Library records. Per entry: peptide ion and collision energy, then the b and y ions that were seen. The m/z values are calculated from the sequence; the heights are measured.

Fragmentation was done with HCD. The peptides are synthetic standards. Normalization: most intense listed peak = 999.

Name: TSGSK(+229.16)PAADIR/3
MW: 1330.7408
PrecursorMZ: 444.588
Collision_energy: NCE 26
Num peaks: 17
175.119 50 y1
189.087 280 b2
246.108 20 b3
288.203 559 y2
321.682 280 y6^2+
333.140 30 b4
345.703 90 b5^2+
394.229 10 b6^2+
403.230 20 y3
474.267 60 y4
500.311 130 y7^2+
543.827 100 y8^2+
545.304 80 y5
572.338 639 y9^2+
615.854 220 y10^2+
642.357 999 y6
690.398 130 b5

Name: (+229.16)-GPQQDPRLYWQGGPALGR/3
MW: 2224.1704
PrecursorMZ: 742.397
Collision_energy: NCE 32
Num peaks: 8
175.119 20 y1
287.192 20 b1
512.303 10 b3
627.357 20 y7
640.362 10 b4
735.902 999 y13^2+
755.389 490 b5
941.495 20 y9

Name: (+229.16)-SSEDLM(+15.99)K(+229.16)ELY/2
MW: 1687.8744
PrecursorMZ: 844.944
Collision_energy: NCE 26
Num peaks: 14
317.202 90 b1
404.234 30 b2
533.277 130 b3
633.344 140 b7^2+
648.304 669 b4
697.866 569 b8^2+
754.408 999 b9^2+
761.388 120 b5
781.466 90 y4
908.423 50 b6
928.501 60 y5
1041.585 380 y6
1156.612 80 y7
1372.687 90 y9

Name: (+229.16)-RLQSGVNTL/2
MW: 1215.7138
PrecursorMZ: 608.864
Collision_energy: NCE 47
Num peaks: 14
132.102 380 y1
233.150 450 y2
357.727 230 b4^2+
386.237 999 b5^2+
435.772 280 b6^2+
492.793 509 b7^2+
499.355 290 b2
543.317 20 b8^2+
627.414 60 b3
714.446 90 b4
771.467 450 b5
831.457 10 y8
870.536 90 b6
984.579 110 b7

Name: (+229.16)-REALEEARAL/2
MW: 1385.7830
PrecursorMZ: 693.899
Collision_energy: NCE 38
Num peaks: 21
132.102 90 y1
203.139 130 y2
359.240 50 y3
386.271 260 b1
414.742 100 b5^2+
430.277 999 y4
479.264 170 b6^2+
514.782 100 b7^2+
515.314 80 b2
559.320 200 y5
586.351 30 b3
592.833 559 b8^2+
628.351 120 b9^2+
688.362 40 y6
699.435 40 b4
801.446 40 y7
828.478 130 b5
872.484 90 y8
957.520 220 b6
1001.526 140 y9
1028.557 40 b7

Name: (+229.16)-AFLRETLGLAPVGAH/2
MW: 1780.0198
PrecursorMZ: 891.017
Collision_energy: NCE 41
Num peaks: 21
156.077 999 y1
227.114 130 y2
284.135 220 y3
301.207 90 b1
383.204 40 y4
448.276 100 b2
480.257 110 y5
551.294 20 y6
559.332 290 b8^2+
561.360 70 b3
615.874 120 b9^2+
651.393 120 b10^2+
699.919 50 b11^2+
717.461 30 b4
749.453 20 b12^2+
777.964 20 b13^2+
846.503 20 b5
1117.657 60 b8
1230.741 60 b9
1301.778 40 b10
1554.921 10 b13

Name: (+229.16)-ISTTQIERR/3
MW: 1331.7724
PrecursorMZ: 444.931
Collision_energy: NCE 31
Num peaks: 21
166.114 999 y2^2+
175.119 440 y1
230.635 20 y3^2+
287.177 50 y4^2+
331.220 100 y2
343.254 130 b1
351.206 40 y5^2+
401.730 50 y6^2+
452.254 20 y7^2+
460.263 110 y3
495.770 150 y8^2+
531.334 350 b3
573.347 80 y4
579.838 240 b8^2+
632.382 230 b4
701.405 40 y5
760.440 220 b5
802.453 10 y6
873.524 60 b6
990.533 20 y8
1002.567 250 b7

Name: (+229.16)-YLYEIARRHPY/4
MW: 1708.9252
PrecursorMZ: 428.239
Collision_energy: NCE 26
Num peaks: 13
279.134 70 y2
304.844 10 y7^3+
393.234 420 b1
400.220 70 y6^2+
402.212 60 y9^3+
456.762 380 y7^2+
477.940 60 b9^3+
506.318 589 b2
521.283 999 y8^2+
602.815 450 y9^2+
647.877 20 b8^2+
669.381 70 b3
798.424 10 b4

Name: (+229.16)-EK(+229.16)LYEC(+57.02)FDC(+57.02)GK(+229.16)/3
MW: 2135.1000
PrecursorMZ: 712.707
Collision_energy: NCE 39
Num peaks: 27
297.168 60 y3^2+
358.739 320 b2^2+
359.213 290 b1
376.276 280 y1
415.281 400 b3^2+
433.297 519 y2
496.813 460 b4^2+
561.334 669 b5^2+
593.328 999 y3
641.349 330 b6^2+
708.355 539 y4
714.883 60 b7^2+
716.471 160 b2
772.397 450 b8^2+
829.555 120 b3
852.412 40 b9^2+
855.423 210 y5
880.923 30 b10^2+
889.455 60 y10^2+
992.618 70 b4
1015.454 220 y6
1121.661 80 b5
1144.496 90 y7
1281.691 30 b6
1307.560 60 y8
1420.644 40 y9
1543.787 30 b8

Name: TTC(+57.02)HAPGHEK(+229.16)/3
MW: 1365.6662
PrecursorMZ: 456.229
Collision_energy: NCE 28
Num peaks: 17
203.103 170 b2
321.692 420 y3^2+
350.203 90 y4^2+
376.276 500 y1
398.729 589 y5^2+
431.685 130 b8^2+
434.248 539 y6^2+
500.192 90 b4
502.777 330 y7^2+
505.318 999 y2
571.229 110 b5
582.793 260 y8^2+
633.317 180 y9^2+
642.377 80 y3
699.399 140 y4
796.451 709 y5
867.489 150 y6

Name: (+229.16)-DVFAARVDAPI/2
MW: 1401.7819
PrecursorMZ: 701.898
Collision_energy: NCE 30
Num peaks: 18
229.155 230 y2
300.192 30 y3
345.197 150 b1
444.266 80 b2
445.258 80 b6^2+
494.793 20 b7^2+
552.306 999 b8^2+
587.825 270 b9^2+
591.334 60 b3
636.351 60 b10^2+
662.371 50 b4
733.408 30 b5
741.425 20 y7
812.462 30 y8
959.531 50 y9
1058.599 60 y10
1103.605 10 b8
1174.642 40 b9